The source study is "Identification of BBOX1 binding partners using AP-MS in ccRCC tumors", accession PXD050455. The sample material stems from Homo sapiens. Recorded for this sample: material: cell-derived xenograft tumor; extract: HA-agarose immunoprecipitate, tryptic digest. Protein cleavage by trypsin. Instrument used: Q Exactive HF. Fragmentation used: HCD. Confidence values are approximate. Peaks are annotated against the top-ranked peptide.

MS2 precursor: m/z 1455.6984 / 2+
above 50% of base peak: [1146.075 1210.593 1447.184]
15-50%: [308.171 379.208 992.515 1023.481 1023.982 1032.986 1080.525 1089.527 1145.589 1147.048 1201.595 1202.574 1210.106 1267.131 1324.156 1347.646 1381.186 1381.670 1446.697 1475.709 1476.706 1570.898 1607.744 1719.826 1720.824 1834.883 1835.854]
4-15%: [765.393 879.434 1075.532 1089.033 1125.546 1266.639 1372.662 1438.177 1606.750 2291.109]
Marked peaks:
1075.532 y9
1202.574 y20²⁺
308.171 b3 +VAH
379.208 b4 +A
765.393 b7 +KEE
879.434 b8 +N
992.515 b9 +L
1210.593 b11 +SM
1347.646 b12 +H
1476.706 b13 +Q[+0.9840]
1607.744 b14 +M
1720.824 b15 +L
1835.854 b16 +D
1032.986 b18²⁺ +QT
1089.527 b19²⁺ +L
2291.109 b20 +L
1146.075 b20²⁺
1267.131 b22²⁺ +EL
1324.156 b23²⁺ +N
1381.186 b24²⁺ +N
1023.982 b18-H2O²⁺
1080.525 b19-H2O²⁺
1201.595 b21-H2O²⁺
1372.662 b24-NH3²⁺
1446.697 precursor-H2O²⁺
1447.184 precursor-NH3²⁺
Putative peptide: VAHAKEENLSMHQ[+0.9840]MLDQTLLELNNM, 80%; or VAHAKEENLSMHQMLDQ[+0.9840]TLLELNNM, 10%
Observed mass: 2909.382 Da